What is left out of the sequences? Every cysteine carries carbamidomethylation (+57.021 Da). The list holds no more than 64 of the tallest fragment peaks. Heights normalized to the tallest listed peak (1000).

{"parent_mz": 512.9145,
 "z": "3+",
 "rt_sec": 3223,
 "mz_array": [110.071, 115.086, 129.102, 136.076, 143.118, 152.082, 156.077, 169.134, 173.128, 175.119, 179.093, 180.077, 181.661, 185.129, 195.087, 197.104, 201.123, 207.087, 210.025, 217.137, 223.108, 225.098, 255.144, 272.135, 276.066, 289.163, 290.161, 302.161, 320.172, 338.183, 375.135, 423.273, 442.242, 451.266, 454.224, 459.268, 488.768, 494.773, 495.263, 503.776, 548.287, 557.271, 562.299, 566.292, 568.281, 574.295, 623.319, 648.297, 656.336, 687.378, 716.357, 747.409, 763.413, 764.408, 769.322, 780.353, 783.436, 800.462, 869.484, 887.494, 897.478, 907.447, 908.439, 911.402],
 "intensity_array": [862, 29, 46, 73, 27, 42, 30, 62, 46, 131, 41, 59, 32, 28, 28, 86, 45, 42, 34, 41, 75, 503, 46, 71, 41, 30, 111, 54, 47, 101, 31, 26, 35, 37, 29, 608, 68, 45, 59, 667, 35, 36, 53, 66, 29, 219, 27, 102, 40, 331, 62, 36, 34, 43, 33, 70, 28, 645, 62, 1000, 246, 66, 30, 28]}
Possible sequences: {"AAVCDICGKGPGFGK": "90%"}
Chemical formula: C65H105N19O20S2; Calculated mass: 1535.7225 Da; Mass error: -0.5 ppm; Matched intensity: 5%; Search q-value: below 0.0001; Source protein: Large ribosomal subunit protein bL28C (rpmB3, P0DV54); Protein positions: 2-16; Protein's organism: Mycobacterium tuberculosis; Measured neutral mass: 1535.722 Da; Order not shown by the fragments: A1-V3, D5-I6, G8-K9, G10-K15
Peak annotations:
* 562.299 = y6
* 747.409 = y8
* 907.447 = y9
* 454.224 = y9^2
* 568.281 = y11^2
* 648.297 = y12^2
* 129.102 = y1-H2O
* 115.086 = a2
Looks chimeric with: HSLIDGINR/2 at m/z 512.78, with y1 175.119, b2 225.098, y2 289.163, b3 338.183, b4 451.266, y4 459.268, b5 566.292, y5 574.295, y6 687.378, y7 800.462, y8 887.494

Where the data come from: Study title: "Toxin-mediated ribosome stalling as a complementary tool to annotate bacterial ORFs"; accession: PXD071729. Sample source (organism): Mycobacterium tuberculosis H37Rv. Proteins were digested with trypsin. Instrument used: Orbitrap Eclipse.